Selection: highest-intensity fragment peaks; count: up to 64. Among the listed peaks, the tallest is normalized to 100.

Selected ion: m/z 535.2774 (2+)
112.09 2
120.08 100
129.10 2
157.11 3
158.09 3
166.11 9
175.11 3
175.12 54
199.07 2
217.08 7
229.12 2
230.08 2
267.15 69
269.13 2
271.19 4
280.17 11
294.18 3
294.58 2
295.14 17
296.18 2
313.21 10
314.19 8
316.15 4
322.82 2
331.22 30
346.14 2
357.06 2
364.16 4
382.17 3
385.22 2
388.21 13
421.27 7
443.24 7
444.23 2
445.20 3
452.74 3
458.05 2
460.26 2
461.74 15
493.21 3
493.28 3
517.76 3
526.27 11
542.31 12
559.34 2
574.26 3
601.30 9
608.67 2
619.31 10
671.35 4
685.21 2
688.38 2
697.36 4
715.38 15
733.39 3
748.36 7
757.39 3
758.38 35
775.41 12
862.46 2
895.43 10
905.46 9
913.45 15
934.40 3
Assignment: FFSEVERR (confident)
Modifications: none
Theoretical neutral mass: 1068.5352 Da
Error: +4.7 ppm
Intensity explained: 78%
Backbone bonds with an ion: 7 of 7
From protein: Proliferation-associated protein 2G4 (PA2G4, Q9UQ80)
Species: Homo sapiens
Measured neutral mass: 1068.540 Da
Residues whose order the peaks leave open: none
Matched peaks:
immonium R-17: 112.09
immonium F: 120.08
y1-18: 157.11
y1-17: 158.09
y1: 175.12
int(SE-18): 199.07
int(SE): 217.08
int(EV): 229.12
a2: 267.15
y4^2: 280.17
b2: 295.14
y2-18: 313.21
y2-17: 314.19
int(SEV): 316.15
y2: 331.22
b3: 382.17
int(VER): 385.22
y6^2: 388.21
y3-17: 443.24
y7-18^2: 452.74
y3: 460.26
y7^2: 461.74
b4-18: 493.21
p-18^2: 526.27
y4-17: 542.31
y4: 559.34
y5-17: 671.35
y5: 688.38
y6-18: 757.39
y6-17: 758.38
y6: 775.41
b7: 895.43
y7-17: 905.46

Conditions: Biological source: Homo sapiens. Fragmentation was done with HCD.